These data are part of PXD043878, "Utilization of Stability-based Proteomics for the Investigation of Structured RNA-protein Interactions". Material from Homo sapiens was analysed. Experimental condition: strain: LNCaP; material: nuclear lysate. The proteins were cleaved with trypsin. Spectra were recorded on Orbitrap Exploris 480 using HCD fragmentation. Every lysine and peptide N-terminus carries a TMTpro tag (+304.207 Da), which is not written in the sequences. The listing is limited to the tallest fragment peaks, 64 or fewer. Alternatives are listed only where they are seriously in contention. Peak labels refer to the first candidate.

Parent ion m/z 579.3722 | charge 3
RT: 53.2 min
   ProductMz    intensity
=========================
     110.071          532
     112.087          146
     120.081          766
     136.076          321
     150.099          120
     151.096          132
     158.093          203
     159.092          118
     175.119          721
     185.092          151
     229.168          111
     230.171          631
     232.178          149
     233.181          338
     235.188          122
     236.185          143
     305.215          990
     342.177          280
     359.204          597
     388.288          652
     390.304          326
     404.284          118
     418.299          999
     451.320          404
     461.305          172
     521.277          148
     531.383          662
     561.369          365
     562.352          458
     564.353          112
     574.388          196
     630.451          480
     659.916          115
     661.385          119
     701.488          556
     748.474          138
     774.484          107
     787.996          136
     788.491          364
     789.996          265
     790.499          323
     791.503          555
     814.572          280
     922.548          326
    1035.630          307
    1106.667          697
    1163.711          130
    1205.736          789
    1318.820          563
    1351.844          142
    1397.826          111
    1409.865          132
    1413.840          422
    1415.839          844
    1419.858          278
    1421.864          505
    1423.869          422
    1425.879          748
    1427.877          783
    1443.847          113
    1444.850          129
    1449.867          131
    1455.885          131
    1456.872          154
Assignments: 112.087 -> R-NH3 immonium, 158.093 -> y1-NH3, 175.119 -> y1, 305.215 -> tag ion, 342.177 -> y3-NH3, 359.204 -> y3, 390.304 -> a1, 418.299 -> b1, 531.383 -> b2, 630.451 -> b3, 659.916 -> y9²⁺, 701.488 -> b4, 748.474 -> int. ALMK, 774.484 -> y4-NH3, 791.503 -> y4, 814.572 -> b5, 922.548 -> y5, 1035.630 -> y6, 1106.667 -> y7, 1205.736 -> y8, 1318.820 -> y9
Proposed peptides:
1. LIVALMKPSR (confidence 0.99)
PTMs: only the fixed ones; Intensity explained: 44%; Protein match: Annexin A5 (ANXA5, P08758); Organism: Homo sapiens; Observed mass: 1735.095 Da; Residues the ladder does not order: P8-S9